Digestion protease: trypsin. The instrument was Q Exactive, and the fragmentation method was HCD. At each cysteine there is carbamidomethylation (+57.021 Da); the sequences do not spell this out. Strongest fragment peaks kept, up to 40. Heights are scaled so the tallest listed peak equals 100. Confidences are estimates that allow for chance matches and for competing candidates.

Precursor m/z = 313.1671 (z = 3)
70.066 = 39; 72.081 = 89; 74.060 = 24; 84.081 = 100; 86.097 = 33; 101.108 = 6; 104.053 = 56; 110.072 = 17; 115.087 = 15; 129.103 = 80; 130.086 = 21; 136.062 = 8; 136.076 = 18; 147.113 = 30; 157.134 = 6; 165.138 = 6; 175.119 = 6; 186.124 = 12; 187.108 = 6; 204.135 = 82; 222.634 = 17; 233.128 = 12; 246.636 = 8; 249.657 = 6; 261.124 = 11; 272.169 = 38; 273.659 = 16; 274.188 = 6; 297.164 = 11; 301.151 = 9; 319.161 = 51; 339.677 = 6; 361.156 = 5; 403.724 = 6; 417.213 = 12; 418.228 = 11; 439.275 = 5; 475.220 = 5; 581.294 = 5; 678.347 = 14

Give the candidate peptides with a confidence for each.
MKPYVDGK
Probability correct: 0.99
Other possibilities: none in contention

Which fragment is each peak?
70.066 [imm P], 72.081 [imm V], 74.060 [y1^2+], 84.081 [imm K-NH3], 101.108 [imm K], 104.053 [imm M], 129.103 [y1-H2O], 130.086 [y1-NH3], 136.076 [imm Y], 147.113 [y1], 186.124 [y2-H2O], 187.108 [y2-NH3], 204.135 [y2], 233.128 [int PY-CO], 261.124 [int PY], 301.151 [y3-H2O], 319.161 [y3], 339.677 [y6^2+], 403.724 [y7^2+], 418.228 [y4], 475.220 [int PYVD], 581.294 [y5], 678.347 [y6]